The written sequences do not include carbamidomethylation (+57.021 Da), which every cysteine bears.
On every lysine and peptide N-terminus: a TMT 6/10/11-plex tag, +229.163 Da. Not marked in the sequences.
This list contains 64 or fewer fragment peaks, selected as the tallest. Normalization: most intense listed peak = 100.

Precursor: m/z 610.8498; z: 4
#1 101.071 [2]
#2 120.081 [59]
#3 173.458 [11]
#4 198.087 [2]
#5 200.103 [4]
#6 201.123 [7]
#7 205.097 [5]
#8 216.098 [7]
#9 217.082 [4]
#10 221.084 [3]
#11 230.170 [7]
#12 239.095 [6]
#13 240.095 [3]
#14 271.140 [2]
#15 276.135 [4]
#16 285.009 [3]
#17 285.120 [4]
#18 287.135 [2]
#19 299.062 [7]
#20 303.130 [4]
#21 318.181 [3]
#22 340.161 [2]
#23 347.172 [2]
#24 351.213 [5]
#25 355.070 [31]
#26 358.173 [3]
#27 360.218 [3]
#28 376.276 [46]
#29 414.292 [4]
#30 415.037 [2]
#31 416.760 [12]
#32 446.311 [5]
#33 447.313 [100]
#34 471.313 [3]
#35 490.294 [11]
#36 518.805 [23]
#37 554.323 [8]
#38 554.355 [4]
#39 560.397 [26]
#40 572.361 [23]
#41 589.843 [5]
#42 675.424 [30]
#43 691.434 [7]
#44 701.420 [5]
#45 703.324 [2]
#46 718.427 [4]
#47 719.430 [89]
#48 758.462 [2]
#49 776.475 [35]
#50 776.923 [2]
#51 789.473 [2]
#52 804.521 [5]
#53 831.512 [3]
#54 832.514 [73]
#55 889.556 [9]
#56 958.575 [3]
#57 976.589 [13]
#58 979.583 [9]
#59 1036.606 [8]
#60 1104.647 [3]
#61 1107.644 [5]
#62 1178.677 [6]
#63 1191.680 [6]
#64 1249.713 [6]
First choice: AIGTFLFGAAASQSLTDIAK
Reliability: high
Next best: none found
Modifications: only the fixed ones
Error: -3.2 ppm
Intensity explained: 81%
Backbone bonds with an ion: 18 of 19
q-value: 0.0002
Stretches of unproven order: A1-I2
Interpreted peaks: {"y2": 447.313, "b5": 719.430, "b6": 832.514, "immonium F": 120.081, "y1": 376.276, "y5": 776.475, "y4": 675.424, "y3": 560.397, "b4": 572.361, "y7": 976.589, "y6": 889.556, "b7": 979.583, "b8": 1036.606, "a5": 691.434, "SQ internal": 216.098, "whole tag": 230.170, "SL internal": 201.123, "b10": 1178.677, "b11": 1249.713, "y9": 1191.680, "b9": 1107.644, "b5-H2O": 701.420, "FG internal": 205.097, "a6": 804.521, "GAA internal": 200.103, "b2": 414.292, "b4-H2O": 554.355, "SQS-H2O internal": 285.120, "TD internal": 217.082, "SQS internal": 303.130, "FGA internal": 276.135, "y7-H2O": 958.575, "AASQ internal": 358.173, "b3": 471.313, "LFG internal": 318.181, "y8": 1104.647, "SQ-H2O internal": 198.087, "GAAA internal": 271.140, "immonium Q": 101.071, "ASQ internal": 287.135, "FGAA internal": 347.172, "y5-H2O": 758.462}

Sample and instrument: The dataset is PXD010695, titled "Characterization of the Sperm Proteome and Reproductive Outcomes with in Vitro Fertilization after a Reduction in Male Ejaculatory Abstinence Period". Taxon: Homo sapiens. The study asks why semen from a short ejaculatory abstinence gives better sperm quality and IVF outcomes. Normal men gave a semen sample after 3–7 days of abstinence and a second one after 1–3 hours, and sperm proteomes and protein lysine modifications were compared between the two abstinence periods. Sample conditions: material: sperm from semen; clinical group: normal. Proteins were digested with trypsin. Measured on Orbitrap Fusion (HCD).